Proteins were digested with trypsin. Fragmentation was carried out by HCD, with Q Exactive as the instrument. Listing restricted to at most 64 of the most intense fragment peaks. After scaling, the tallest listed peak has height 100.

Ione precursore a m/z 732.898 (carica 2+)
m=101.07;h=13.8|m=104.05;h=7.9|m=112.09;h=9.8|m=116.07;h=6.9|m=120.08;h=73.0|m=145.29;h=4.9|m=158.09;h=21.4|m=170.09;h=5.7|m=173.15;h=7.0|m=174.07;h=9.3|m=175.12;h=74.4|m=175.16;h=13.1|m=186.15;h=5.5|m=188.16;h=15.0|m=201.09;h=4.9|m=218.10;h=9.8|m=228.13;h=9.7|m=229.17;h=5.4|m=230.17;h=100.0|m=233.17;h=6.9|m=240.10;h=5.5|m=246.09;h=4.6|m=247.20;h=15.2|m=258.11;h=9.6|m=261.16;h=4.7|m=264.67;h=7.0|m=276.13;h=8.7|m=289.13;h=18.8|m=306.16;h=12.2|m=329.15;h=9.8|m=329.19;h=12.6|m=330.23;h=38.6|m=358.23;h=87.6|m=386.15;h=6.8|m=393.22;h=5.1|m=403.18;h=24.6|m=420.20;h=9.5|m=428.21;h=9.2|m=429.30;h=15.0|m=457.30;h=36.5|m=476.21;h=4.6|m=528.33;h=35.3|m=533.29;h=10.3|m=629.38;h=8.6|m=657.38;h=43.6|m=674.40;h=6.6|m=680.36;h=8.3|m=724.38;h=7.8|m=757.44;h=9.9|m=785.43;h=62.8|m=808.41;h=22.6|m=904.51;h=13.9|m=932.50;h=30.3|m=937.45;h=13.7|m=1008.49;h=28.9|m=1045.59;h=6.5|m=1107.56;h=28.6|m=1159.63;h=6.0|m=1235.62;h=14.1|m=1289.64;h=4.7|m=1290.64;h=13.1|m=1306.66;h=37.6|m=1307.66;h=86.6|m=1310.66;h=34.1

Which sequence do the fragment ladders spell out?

The precursor sits at m/z 732.898 with charge 2+, so the neutral mass is 1463.781 Da.

From the C-terminus, the y series, with water plus one proton (19.018) as its origin:
y1 175.12: +156.10 = R
y2 306.16: +131.04 = M
y3 420.20: +114.04 = N
y4 533.29: +113.09 = L/I
y5 680.36: +147.07 = F
y6 808.41: +128.05 = Q
y7 937.45: +129.04 = E
y8 1008.49: +71.04 = A
y9 1107.56: +99.07 = V
Last y ion to MH+: 357.23 = Q with the terminal +229.16

From the N-terminus, the b series, with one proton (1.007) as its origin:
b1 358.23: +357.22 = Q with the terminal +229.16
b2 457.30: +99.07 = V
b3 528.33: +71.03 = A
b4 657.38: +129.05 = E
b5 785.43: +128.05 = Q
b6 932.50: +147.07 = F
b7 1045.59: +113.09 = L/I
b8 1159.63: +114.04 = N
The whole peptide (MH+ - H2O) lies 287.15 above the last b ion, matching maybe M + R; order not shown

The spectrum is assigned to (tmt)-QVAEQFLNMR, calculated mass 1463.776 Da. Note that the steps do not separate L from I.

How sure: 0.99
Identified fragments: 230.17 (intact tag) | 358.23 (b1) | 175.12 (y1) | 120.08 (imm F) | 785.43 (b5) | 657.38 (b4) | 330.23 (a1) | 457.30 (b2) | 528.33 (b3) | 932.50 (b6) | 1008.49 (y8) | 1107.56 (y9) | 403.18 (y3-NH3) | 808.41 (y6) | 158.09 (y1-NH3) | 289.13 (y2-NH3) | 429.30 (a2) | 904.51 (a6) | 101.07 (imm Q) | 937.45 (y7) | 306.16 (y2) | 533.29 (y4) | 757.44 (a5) | 329.15 (int(AEQ)) | 218.10 (int(NM-CO)) | 112.09 (imm R-NH3) | 228.13 (int(LN)) | 258.11 (int(EQ)) | 420.20 (y3) | 428.21 (int(VAEQ)) | 276.13 (int(QF)) | 629.38 (a4) | 680.36 (y5) | 104.05 (imm M) | 724.38 (precursor-NH3^2) | 233.17 (int(FL-CO)) | 1045.59 (b7) | 1159.63 (b8) | 240.10 (int(EQ-H2O)) | 201.09 (int(AE)) | 261.16 (int(FL)) | 476.21 (int(AEQF)) | 246.09 (int(NM))